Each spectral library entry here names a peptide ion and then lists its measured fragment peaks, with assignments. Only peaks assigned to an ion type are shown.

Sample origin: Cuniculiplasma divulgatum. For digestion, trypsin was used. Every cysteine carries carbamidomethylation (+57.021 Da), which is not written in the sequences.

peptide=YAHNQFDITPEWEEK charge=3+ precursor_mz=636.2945
1906.870   90 precursor
1146.539   2 y9
1090.496   32 b9
1031.511   3 y8
989.452   17 b8
918.424   22 y7
876.366   41 b7
859.342   2 b7-NH3
817.375   100 y6
761.337   2 b6
720.323   4 y5
671.272   2 int PEWEE
614.270   5 b5
591.279   5 y4
537.243   2 b9-NH3++
536.745   2 b9-H2O++
495.228   3 b8++
486.210   2 b4
445.172   2 int EWE
413.180   2 int PEW
372.164   4 b3
Posterior probability: 99%